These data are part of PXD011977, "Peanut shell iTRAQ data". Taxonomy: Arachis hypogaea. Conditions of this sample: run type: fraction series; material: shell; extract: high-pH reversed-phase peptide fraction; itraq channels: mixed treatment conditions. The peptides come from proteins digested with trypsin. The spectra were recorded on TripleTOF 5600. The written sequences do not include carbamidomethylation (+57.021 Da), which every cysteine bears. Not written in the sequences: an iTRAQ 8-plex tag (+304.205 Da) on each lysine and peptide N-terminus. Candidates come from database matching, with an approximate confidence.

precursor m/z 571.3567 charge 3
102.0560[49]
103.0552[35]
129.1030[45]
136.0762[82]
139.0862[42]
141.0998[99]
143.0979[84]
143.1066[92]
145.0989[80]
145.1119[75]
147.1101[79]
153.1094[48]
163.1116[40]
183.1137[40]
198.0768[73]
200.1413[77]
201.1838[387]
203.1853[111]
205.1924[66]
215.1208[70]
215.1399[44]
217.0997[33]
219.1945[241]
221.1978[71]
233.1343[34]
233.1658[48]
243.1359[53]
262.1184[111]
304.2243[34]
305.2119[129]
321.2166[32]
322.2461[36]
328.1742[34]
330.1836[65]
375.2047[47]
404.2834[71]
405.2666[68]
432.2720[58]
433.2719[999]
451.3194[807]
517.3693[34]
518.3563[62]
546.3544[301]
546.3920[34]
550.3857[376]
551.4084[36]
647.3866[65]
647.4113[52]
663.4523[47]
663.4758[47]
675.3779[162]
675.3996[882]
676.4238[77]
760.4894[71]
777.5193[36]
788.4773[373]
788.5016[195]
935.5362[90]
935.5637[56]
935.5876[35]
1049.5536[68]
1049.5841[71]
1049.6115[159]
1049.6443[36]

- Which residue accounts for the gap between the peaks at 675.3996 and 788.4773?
  Here the gap is 113.0777, a match for leucine or isoleucine (L/I) with its residue mass of 113.0841.

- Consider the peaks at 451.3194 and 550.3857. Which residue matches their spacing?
  The separation is 99.0663, consistent with valine (V) at residue mass 99.0684.

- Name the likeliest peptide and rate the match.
  QIELFNLVK
Match probability: 99%

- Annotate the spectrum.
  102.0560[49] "imm E"
103.0552[35] "unknown"
129.1030[45] "unknown"
136.0762[82] "unknown"
139.0862[42] "unknown"
141.0998[99] "unknown"
143.0979[84] "unknown"
143.1066[92] "unknown"
145.0989[80] "unknown"
145.1119[75] "unknown"
147.1101[79] "unknown"
153.1094[48] "unknown"
163.1116[40] "unknown"
183.1137[40] "unknown"
198.0768[73] "unknown"
200.1413[77] "unknown"
201.1838[387] "unknown"
203.1853[111] "unknown"
205.1924[66] "unknown"
215.1208[70] "unknown"
215.1399[44] "internal IE-CO"
217.0997[33] "unknown"
219.1945[241] "unknown"
221.1978[71] "unknown"
233.1343[34] "unknown"
233.1658[48] "unknown"
243.1359[53] "internal IE"
262.1184[111] "internal FN"
304.2243[34] "unknown"
305.2119[129] "whole tag"
321.2166[32] "unknown"
322.2461[36] "unknown"
328.1742[34] "unknown"
330.1836[65] "unknown"
375.2047[47] "internal LFN"
404.2834[71] "unknown"
405.2666[68] "unknown"
432.2720[58] "unknown"
433.2719[999] "b_1"
451.3194[807] "y_1"
517.3693[34] "unknown"
518.3563[62] "a_2"
546.3544[301] "b_2"
546.3920[34] "unknown"
550.3857[376] "y_2"
551.4084[36] "unknown"
647.3866[65] "unknown"
647.4113[52] "a_3"
663.4523[47] "unknown"
663.4758[47] "y_3"
675.3779[162] "unknown"
675.3996[882] "b_3"
676.4238[77] "unknown"
760.4894[71] "y_4-NH3"
777.5193[36] "y_4"
788.4773[373] "b_4"
788.5016[195] "unknown"
935.5362[90] "unknown"
935.5637[56] "b_5"
935.5876[35] "unknown"
1049.5536[68] "unknown"
1049.5841[71] "b_6"
1049.6115[159] "unknown"
1049.6443[36] "unknown"

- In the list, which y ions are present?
  y1, y2, y3 and y4.

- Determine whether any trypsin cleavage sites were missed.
  None present.

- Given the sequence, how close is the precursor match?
  The computed m/z is 571.3571; the error is therefore -0.6 ppm.

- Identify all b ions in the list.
  b1, b2, b3, b4, b5 and b6.